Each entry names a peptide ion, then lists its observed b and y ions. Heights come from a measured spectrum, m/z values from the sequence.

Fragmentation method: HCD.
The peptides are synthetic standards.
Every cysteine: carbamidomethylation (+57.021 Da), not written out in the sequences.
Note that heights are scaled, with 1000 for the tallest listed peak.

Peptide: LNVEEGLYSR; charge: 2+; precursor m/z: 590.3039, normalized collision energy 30
    175.119; 60 "y_1"
    228.134; 1000 "b_2"
    262.151; 80 "y_2"
    327.203; 140 "b_3"
    425.214; 160 "y_3"
    456.245; 50 "b_4"
    476.740; 20 "y_8++"
    538.298; 70 "y_4"
    595.320; 560 "y_5"
    724.362; 690 "y_6"
    853.405; 900 "y_7"
    952.473; 710 "y_8"
    1066.516; 150 "y_9"

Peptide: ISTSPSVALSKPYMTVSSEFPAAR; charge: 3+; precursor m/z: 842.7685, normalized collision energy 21
    201.123; 185 "b_2"
    389.203; 185 "b_4"
    414.246; 185 "y_4"
    561.314; 222 "y_5"
    672.356; 111 "b_7"
    690.357; 148 "y_6"
    728.350; 111 "y_13++"
    743.393; 111 "b_8"
    777.389; 259 "y_7"
    782.408; 74 "b_15++"
    792.398; 74 "y_14++"
    831.942; 148 "b_16++"
    835.914; 185 "y_15++"
    856.477; 74 "b_9"
    864.421; 667 "y_8"
    875.458; 111 "b_17++"
    892.456; 185 "y_16++"
    927.975; 407 "y_17++"
    963.489; 111 "y_9"
    977.509; 74 "y_18++"
    983.496; 74 "b_19++"
    1021.025; 111 "y_19++"
    1057.030; 37 "b_20++"
    1064.537; 74 "y_10"
    1069.551; 1000 "y_20++"
    1113.067; 148 "y_21++"
    1163.591; 222 "y_22++"
    1207.107; 185 "y_23++"
    1455.694; 74 "y_13"

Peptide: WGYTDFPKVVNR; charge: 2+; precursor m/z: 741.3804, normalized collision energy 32
    175.119; 90 "y_1"
    244.108; 310 "b_2"
    289.162; 80 "y_2"
    356.727; 80 "y_6++"
    388.230; 150 "y_3"
    407.171; 100 "b_3"
    430.261; 90 "y_7++"
    487.299; 120 "y_4"
    487.775; 40 "y_8++"
    508.219; 20 "b_4"
    538.298; 160 "y_9++"
    615.394; 80 "y_5"
    619.830; 240 "y_10++"
    623.246; 60 "b_5"
    648.341; 290 "y_11++"
    712.446; 1000 "y_6"
    770.314; 30 "b_6"
    859.515; 490 "y_7"
    974.542; 300 "y_8"
    1075.589; 330 "y_9"
    1094.531; 20 "b_9"
    1238.653; 80 "y_10"
    1295.674; 150 "y_11"
    1307.642; 20 "b_11"

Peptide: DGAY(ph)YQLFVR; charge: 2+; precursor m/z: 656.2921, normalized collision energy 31
    173.056; 510 "b_2"
    175.119; 290 "y_1"
    244.093; 340 "b_3"
    274.187; 240 "y_2"
    421.256; 610 "y_3"
    487.122; 310 "b_4"
    534.340; 580 "y_4"
    570.268; 60 "y_8++"
    598.779; 30 "y_9++"
    650.186; 60 "b_5"
    662.398; 580 "y_5"
    778.244; 50 "b_6"
    825.462; 1000 "y_6"
    891.328; 40 "b_7"
    1068.491; 710 "y_7"
    1139.529; 70 "y_8"

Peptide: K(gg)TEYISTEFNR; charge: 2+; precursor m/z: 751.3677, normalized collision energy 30
    175.119; 70 "y_1"
    289.162; 30 "y_2"
    344.193; 170 "b_2"
    436.230; 120 "y_3"
    473.235; 180 "b_3"
    565.273; 100 "y_4"
    636.299; 140 "b_4"
    666.321; 150 "y_5"
    749.383; 150 "b_5"
    753.353; 1000 "y_6"
    836.415; 20 "b_6"
    866.437; 620 "y_7"
    1029.500; 680 "y_8"
    1158.543; 910 "y_9"
    1259.590; 420 "y_10"

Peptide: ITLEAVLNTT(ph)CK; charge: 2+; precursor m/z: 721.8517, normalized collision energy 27
    147.113; 200 "y_1"
    215.139; 630 "b_2"
    307.143; 120 "y_2"
    328.223; 80 "b_3"
    457.266; 220 "b_4"
    488.157; 80 "y_3"
    528.303; 220 "b_5"
    558.244; 40 "y_9++"
    589.205; 80 "y_4"
    614.786; 200 "y_10++"
    627.371; 410 "b_6"
    665.310; 70 "y_11++"
    703.248; 570 "y_5"
    740.455; 60 "b_7"
    816.332; 1000 "y_6"
    915.401; 660 "y_7"
    955.546; 50 "b_9"
    986.438; 940 "y_8"
    1115.480; 560 "y_9"
    1228.564; 520 "y_10"
    1296.591; 90 "b_11"
    1329.612; 120 "y_11"

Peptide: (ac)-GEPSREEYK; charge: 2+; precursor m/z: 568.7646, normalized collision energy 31
    147.113; 250 "y_1"
    229.082; 40 "b_2"
    310.176; 420 "y_2"
    439.219; 20 "y_3"
    454.727; 470 "y_7++"
    519.249; 20 "y_8++"
    569.268; 1000 "b_5"
    698.310; 30 "b_6"
    811.394; 20 "y_6"
    827.353; 240 "b_7"
    908.447; 120 "y_7"
    990.416; 90 "b_8"

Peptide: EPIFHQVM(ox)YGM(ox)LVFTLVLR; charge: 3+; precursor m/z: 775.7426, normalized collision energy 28
    175.119; 50 "y_1"
    288.203; 50 "y_2"
    374.739; 20 "y_6++"
    387.271; 50 "y_3"
    500.355; 90 "y_4"
    601.403; 280 "y_5"
    609.784; 100 "b_10++"
    664.376; 20 "y_11++"
    683.302; 200 "b_11++"
    739.844; 140 "b_12++"
    748.472; 1000 "y_6"
    789.378; 30 "b_13++"
    847.540; 530 "y_7"
    851.441; 30 "b_7"
    960.624; 260 "y_8"
    998.476; 60 "b_8"
    1107.659; 20 "y_9"
    1161.540; 30 "b_9"
    1164.681; 50 "y_10"
    1218.561; 20 "b_10"

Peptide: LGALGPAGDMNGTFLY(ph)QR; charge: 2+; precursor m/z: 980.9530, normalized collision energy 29
    171.113; 330 "b_2"
    175.119; 140 "y_1"
    242.150; 1000 "b_3"
    303.178; 310 "y_2"
    412.255; 80 "b_5"
    546.207; 650 "y_3"
    580.345; 100 "b_7"
    659.291; 420 "y_4"
    775.329; 970 "y_13++"
    803.840; 810 "y_14++"
    806.360; 650 "y_5"
    860.382; 360 "y_15++"
    907.407; 150 "y_6"
    964.429; 850 "y_7"
    1078.472; 430 "y_8"
    1209.512; 480 "y_9"
    1324.539; 140 "y_10"
    1381.561; 500 "y_11"
    1452.598; 110 "y_12"
    1549.651; 500 "y_13"
    1606.672; 460 "y_14"

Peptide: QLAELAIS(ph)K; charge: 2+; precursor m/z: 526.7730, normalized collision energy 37
    147.113; 1000 "y_1"
    242.150; 600 "b_2"
    313.187; 290 "b_3"
    314.111; 480 "y_2"
    427.195; 120 "y_3"
    498.232; 290 "y_4"
    611.316; 340 "y_5"
    811.396; 200 "y_7"

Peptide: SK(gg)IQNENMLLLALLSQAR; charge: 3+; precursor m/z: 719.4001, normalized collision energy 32
    175.119; 110 "y_1"
    246.156; 120 "y_2"
    330.177; 70 "b_2"
    374.215; 210 "y_3"
    407.706; 10 "b_6++"
    443.261; 110 "b_3"
    461.247; 840 "y_4"
    464.728; 100 "b_7++"
    530.248; 250 "b_8++"
    571.320; 70 "b_4"
    574.331; 790 "y_5"
    586.790; 210 "b_9++"
    643.332; 270 "b_10++"
    685.363; 30 "b_5"
    687.415; 840 "y_6"
    699.874; 90 "b_11++"
    735.393; 70 "b_12++"
    758.452; 1000 "y_7"
    814.405; 50 "b_6"
    871.536; 710 "y_8"
    928.448; 150 "b_7"
    984.620; 400 "y_9"
    1059.489; 300 "b_8"
    1097.704; 80 "y_10"
    1172.573; 260 "b_9"
    1285.657; 190 "b_10"
    1469.778; 30 "b_12"

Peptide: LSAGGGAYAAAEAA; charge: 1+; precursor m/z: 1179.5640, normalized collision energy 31
    201.123; 70 "b_2"
    272.160; 93 "b_3"
    386.203; 116 "b_5"
    443.225; 186 "b_6"
    514.262; 884 "b_7"
    666.309; 116 "y_7"
    677.325; 837 "b_8"
    748.362; 1000 "b_9"
    819.400; 721 "b_10"
    1019.479; 349 "b_12"
    1090.516; 116 "b_13"

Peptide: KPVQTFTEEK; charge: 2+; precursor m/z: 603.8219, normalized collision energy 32
    147.113; 310 "y_1"
    226.155; 210 "b_2"
    276.155; 440 "y_2"
    325.223; 110 "b_3"
    506.246; 110 "y_4"
    530.769; 90 "b_9++"
    539.774; 510 "y_9++"
    653.314; 160 "y_5"
    754.362; 250 "y_6"
    882.420; 430 "y_7"
    931.488; 380 "b_8"
    981.489; 400 "y_8"
    1060.531; 260 "b_9"
    1078.542; 1000 "y_9"

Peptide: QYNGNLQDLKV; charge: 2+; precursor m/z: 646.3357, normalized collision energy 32
    118.086; 60 "y_1"
    246.181; 1000 "y_2"
    292.129; 179 "b_2"
    358.221; 12 "y_6++"
    359.265; 428 "y_3"
    406.172; 71 "b_3"
    463.194; 12 "b_4"
    474.292; 333 "y_4"
    577.237; 36 "b_5"
    587.796; 131 "b_10++"
    602.351; 262 "y_5"
    690.321; 36 "b_6"
    715.435; 250 "y_6"
    829.478; 95 "y_7"
    886.499; 333 "y_8"
    933.406; 36 "b_8"
    1000.542; 476 "y_9"
    1046.490; 24 "b_9"
    1163.605; 83 "y_10"
    1174.585; 36 "b_10"